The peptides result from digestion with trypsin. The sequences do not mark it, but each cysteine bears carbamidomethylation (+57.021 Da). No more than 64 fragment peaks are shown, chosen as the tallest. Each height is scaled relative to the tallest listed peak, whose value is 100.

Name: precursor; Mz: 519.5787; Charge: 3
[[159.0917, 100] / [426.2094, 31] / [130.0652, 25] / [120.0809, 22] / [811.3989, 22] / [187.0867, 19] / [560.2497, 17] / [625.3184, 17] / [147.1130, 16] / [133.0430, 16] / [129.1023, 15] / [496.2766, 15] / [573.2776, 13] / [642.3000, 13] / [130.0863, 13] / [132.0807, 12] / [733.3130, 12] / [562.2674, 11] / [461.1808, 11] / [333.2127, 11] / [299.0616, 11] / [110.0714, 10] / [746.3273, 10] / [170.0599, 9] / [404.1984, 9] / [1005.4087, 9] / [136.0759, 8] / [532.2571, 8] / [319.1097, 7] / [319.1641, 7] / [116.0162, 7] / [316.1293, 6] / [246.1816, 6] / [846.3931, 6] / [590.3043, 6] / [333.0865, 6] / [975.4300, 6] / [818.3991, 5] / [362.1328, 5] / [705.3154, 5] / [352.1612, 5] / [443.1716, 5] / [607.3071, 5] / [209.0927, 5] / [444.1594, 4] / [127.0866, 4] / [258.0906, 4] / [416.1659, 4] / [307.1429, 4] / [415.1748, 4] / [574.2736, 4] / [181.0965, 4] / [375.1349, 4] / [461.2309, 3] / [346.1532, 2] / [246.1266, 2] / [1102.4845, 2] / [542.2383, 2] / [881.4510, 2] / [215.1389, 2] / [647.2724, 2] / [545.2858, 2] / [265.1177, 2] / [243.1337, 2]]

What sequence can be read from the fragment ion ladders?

The neutral mass calculated from the precursor m/z 519.5787 and charge 3+ is 1555.714 Da.

y ladder, starting at 19.018 for water plus a proton, read from the C-terminus:
y1 147.1130: +128.0952 = K
y2 246.1816: +99.0686 = V
y3 333.2127: +87.0311 = S
y4 496.2766: +163.0639 = Y
y5 625.3184: +129.0418 = E
y6 811.3989: +186.0805 = W
End of the y ladder to MH+: 745.32 = a gap, left open

b series | from N-terminus | start H+ (1.007):
b ion 346.1532: +345.1459 = a gap, left open
b ion 461.1808: +115.0276 = D
b ion 560.2497: +99.0689 = V
b ion 746.3273: +186.0776 = W

Putting the steps together: <345.1459>DVWWEYSVK. This is not a full sequence.

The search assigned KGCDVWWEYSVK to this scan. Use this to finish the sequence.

345.1459 Da is KGC[+57.0215], whose residues add up to 345.147.
Calculated mass 1555.713 Da; observed 1555.714 Da.

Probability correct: 99%
Marked peaks:
129.10,y(1)-H2O
130.09,y(1)-NH3
133.04,Imm-C(cam)
136.08,Imm-Y
147.11,y(1)
159.09,Imm-W
246.18,y(2)
316.13,WE internal
333.09,GCD internal
333.21,y(3)
346.15,b(3)
375.13,CDV internal
443.17,b(4)-H2O
444.16,b(4)-NH3
461.18,b(4)
496.28,y(4)
532.26,a(5)
542.24,b(5)-H2O
560.25,b(5)
607.31,y(5)-H2O
625.32,y(5)
647.27,b(10)-H2O^2+
746.33,b(6)
811.40,y(6)